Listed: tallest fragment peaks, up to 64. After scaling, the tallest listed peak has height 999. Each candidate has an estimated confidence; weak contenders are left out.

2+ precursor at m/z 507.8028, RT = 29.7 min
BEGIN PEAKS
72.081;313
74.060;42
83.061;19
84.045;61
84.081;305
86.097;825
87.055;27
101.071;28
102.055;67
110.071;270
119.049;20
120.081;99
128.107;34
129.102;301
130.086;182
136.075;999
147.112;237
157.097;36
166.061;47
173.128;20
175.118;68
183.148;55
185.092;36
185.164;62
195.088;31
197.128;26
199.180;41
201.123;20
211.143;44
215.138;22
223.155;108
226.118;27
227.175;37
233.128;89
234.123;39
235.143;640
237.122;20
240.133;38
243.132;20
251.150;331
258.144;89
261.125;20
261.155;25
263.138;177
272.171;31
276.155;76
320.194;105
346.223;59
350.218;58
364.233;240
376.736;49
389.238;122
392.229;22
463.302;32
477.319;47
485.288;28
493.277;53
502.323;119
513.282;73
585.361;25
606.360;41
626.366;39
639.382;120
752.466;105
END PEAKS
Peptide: YVIHILEK
P(correct): 99%
Mods: none | Elemental formula: C49H79N11O12 | Monoisotopic mass: 1013.5910 Da | Precursor error: +0.1 ppm | Matched intensity: 85% | Cleavages seen: 6 of 7 | From protein: Inactive deaminase YJL070C (YJL070C, P40361) | Protein's organism: Saccharomyces cerevisiae | Order not shown by the fragments: Y1-V2
Peak identities: 72.081: Imm-V | 84.045: Imm-E-H2O | 84.081: Imm-K-NH3 | 86.097: Imm-L/I | 102.055: Imm-E | 110.071: Imm-H | 129.102: y1-H2O | 130.086: y1-NH3 | 136.075: Imm-Y | 147.112: y1 | 199.180: int. IL-CO | 215.138: int. LE-CO | 223.155: int. IH-CO | 227.175: int. IL | 235.143: a2 | 243.132: int. LE | 251.150: int. IH | 258.144: y2-H2O | 263.138: b2 | 276.155: y2 | 320.194: y5++ | 350.218: int. VIH | 364.233: int. IHI | 376.736: y6++ | 389.238: y3 | 463.302: int. VIHI | 477.319: int. IHIL | 485.288: a4 | 493.277: int. HILE | 502.323: y4 | 513.282: b4 | 626.366: b5 | 639.382: y5 | 752.466: y6

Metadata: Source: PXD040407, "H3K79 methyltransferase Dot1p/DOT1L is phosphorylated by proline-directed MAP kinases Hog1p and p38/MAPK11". Derived from Saccharomyces cerevisiae. Sample details: material: purified Dot1p protein (gel band). Enzyme: trypsin. Measurements were performed with Q Exactive HF as the instrument.